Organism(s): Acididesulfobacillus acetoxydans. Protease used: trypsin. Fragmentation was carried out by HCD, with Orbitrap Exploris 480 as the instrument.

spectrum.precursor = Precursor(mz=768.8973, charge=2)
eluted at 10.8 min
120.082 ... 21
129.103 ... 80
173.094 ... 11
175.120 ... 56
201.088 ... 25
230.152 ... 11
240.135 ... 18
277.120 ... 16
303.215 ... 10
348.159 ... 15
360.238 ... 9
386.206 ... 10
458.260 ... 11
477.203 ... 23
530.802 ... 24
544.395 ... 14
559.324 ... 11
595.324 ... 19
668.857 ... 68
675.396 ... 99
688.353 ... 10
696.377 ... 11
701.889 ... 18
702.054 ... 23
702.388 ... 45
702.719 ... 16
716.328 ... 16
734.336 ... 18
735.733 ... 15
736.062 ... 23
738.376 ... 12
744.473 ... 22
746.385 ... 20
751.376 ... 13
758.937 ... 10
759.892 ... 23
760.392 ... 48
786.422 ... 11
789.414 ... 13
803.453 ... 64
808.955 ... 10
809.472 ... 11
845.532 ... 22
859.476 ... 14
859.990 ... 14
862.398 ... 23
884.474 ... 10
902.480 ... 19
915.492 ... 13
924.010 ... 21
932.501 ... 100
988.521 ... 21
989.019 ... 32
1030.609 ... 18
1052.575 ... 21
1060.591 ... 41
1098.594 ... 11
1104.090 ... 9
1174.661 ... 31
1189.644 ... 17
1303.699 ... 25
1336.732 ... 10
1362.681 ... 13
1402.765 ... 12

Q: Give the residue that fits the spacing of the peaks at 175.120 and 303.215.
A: The step is 128.095; lysine (K) has residue mass 128.095 and matches it.

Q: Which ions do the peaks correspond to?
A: y1 +R at 175.120 | y2 +K at 303.215 | y3 +G at 360.238 | y6 +PFA at 675.396 | y7 +Q at 803.453 | y8 +E at 932.501 | y9 +K at 1060.591 | y9++ at 530.802 | y10 +E at 1189.644 | y10++ at 595.324 | y11 +F at 1336.732 | y11++ at 668.857 | b2 +AE at 201.088 | b3 +F at 348.159 | b4 +E at 477.203 | b6 +KE at 734.336 | b7 +Q at 862.398 | b12 at 1362.681 | y7-NH3 at 786.422 | b6-H2O at 716.328 | a2 at 173.094 | precursor-H2O++ at 759.892 | precursor-NH3++ at 760.392 | internal EF at 277.120 | internal KEQ at 386.206 | imm. F at 120.082

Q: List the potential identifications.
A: AEFEKEQPFAGKR (99%)
Looks chimeric with: VTKEETTIVEGSGQTAEIKKR (3+, m/z 768.75): y4 at 544.395 | b6 at 688.353 | y6 at 744.473 | y7 at 845.532 | y9 at 1030.609 | y11 at 1174.661 | y12 at 1303.699 | y13 at 1402.765